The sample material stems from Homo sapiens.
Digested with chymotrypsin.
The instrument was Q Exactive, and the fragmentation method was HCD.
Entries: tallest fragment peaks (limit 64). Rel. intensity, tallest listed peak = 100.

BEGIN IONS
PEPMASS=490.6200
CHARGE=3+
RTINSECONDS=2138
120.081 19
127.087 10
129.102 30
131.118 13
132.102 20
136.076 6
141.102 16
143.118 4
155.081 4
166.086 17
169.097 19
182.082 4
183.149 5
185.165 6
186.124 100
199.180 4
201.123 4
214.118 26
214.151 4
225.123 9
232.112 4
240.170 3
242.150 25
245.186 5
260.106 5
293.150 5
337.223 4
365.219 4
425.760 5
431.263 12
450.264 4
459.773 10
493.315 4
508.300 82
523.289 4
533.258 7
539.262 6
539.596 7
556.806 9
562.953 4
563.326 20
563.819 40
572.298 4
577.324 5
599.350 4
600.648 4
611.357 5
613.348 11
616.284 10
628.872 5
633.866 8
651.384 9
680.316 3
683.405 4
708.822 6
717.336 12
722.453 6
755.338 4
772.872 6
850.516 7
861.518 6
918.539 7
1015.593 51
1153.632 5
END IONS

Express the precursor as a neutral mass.
1468.838 Da [(m/z − 1.00728) × 3].

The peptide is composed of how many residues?
The peptide is 14 residues long.

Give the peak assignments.
y1 at 166.09, y5 at 523.29, y6 at 651.38, y8 at 861.52, y8^2+ at 431.26, y9 at 918.54, y9^2+ at 459.77, y10 at 1015.59, y10^2+ at 508.30, y12^2+ at 628.87, b2 at 214.12, y11-H2O^2+ at 563.33, y11-NH3^2+ at 563.82, a2 at 186.12, int. PG-CO at 127.09, int. PG at 155.08, int. IQ at 242.15, int. PGPI at 365.22, int. PGPIK at 493.32, F immonium at 120.08

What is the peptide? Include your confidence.
- NVIQPGPIKTKGAF, probability 99%

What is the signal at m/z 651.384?
At m/z 651.384: y6, corresponding to the last 6 residues (KTKGAF), charge 1+.

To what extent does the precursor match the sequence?
The m/z calculates to 490.6207, so the error is -1.4 ppm.

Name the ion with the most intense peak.
What appears at m/z 186.124 is a2, namely the first 2 residues (NV), charge 1+, minus CO.

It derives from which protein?
2,4-dienoyl-CoA reductase [(3E)-enoyl-CoA-producing], mitochondrial (DECR1, Q16698), residues 236 to 249.